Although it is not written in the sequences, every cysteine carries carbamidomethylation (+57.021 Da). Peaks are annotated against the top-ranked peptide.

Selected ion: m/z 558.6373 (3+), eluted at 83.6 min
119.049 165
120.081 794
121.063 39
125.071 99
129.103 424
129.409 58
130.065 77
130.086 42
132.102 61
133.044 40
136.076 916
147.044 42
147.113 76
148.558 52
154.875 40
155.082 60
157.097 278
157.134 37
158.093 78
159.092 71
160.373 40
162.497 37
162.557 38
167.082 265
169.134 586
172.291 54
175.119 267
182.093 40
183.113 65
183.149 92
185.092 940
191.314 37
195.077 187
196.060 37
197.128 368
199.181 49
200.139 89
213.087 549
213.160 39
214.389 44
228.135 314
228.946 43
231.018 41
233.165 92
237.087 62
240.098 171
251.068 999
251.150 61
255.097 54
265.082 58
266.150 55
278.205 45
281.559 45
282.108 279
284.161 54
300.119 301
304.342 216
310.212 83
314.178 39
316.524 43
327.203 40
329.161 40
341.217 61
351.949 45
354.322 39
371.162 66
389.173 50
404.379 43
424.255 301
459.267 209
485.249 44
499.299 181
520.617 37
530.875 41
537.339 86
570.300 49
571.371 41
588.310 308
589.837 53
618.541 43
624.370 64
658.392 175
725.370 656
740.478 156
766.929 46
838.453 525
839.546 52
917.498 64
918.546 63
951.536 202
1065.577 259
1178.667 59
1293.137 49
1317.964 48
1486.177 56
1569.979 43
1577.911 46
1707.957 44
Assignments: y1 (175.119) | y4 (459.267) | y5 (588.310) | y6 (725.370) | y7 (838.453) | y8 (951.536) | y9 (1065.577) | y10 (1178.667) | y10 2+ (589.837) | b2 (213.087) | b3 (300.119) | y1-NH3 (158.093) | y5-H2O (570.300) | b2-H2O (195.077) | b3-H2O (282.108) | a2 (185.092) | SPV-H2O internal (266.150) | SPV internal (284.161) | PVL internal (310.212) | VLN internal (327.203) | LNI internal (341.217) | PVLN internal (424.255) | PVLNI internal (537.339)
Shortlist:
#1 DPSPVLNILHEVNAR (confidence 99%)
PTMs: none
Molecular formula: C73H120N22O23
Theoretical neutral mass: 1672.8897 Da
Error: +0.2 ppm
Intensity explained: 38%
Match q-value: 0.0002
Measured neutral mass: 1672.890 Da

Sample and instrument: Proteins were subjected to digestion with trypsin. Spectra were acquired on Q Exactive.